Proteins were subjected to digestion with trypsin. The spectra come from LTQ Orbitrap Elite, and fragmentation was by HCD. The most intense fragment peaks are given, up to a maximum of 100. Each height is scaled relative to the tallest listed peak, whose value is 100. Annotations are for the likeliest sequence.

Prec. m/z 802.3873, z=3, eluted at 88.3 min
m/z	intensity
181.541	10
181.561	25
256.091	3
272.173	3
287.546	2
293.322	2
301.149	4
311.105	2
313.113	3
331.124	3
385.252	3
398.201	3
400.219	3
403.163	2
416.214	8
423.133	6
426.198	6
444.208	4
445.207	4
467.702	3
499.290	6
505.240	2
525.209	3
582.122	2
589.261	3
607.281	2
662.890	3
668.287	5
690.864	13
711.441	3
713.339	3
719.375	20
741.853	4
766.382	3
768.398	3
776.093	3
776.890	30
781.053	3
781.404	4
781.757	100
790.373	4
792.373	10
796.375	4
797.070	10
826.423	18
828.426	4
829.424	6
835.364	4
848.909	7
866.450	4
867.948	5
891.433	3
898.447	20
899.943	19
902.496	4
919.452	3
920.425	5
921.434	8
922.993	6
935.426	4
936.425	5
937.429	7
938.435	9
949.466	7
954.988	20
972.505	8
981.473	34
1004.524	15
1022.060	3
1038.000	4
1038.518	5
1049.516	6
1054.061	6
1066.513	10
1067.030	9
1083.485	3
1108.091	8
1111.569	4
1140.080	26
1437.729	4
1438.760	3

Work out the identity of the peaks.
- y2, 272.173
- y3, 385.252
- y8, 902.496
- y12²⁺, 690.864
- y13, 1437.729
- y13²⁺, 719.375
- y14²⁺, 776.890
- y15²⁺, 826.423
- y16²⁺, 899.943
- y17²⁺, 981.473
- y18²⁺, 1038.000
- y19²⁺, 1066.513
- b4, 331.124
- b5, 444.208
- b6, 607.281
- y16-CH4SO²⁺, 867.948
- y16-NH3²⁺, 891.433
- y17-CH4SO²⁺, 949.466
- b3-H2O, 256.091
- b4-H2O, 313.113
- b5-H2O, 426.198
- b6-H2O, 589.261
- b8-H2O, 835.364
- a5, 416.214
- precursor-CH4SO³⁺, 781.053
- precursor-H2O³⁺, 796.375

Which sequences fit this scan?
GSEGLYM[Oxidation]VN[Deamidated]GPPHFTESTVLPR
Conf.: 0.99

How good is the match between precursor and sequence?
Theory gives m/z 802.3862; the error is then +1.3 ppm.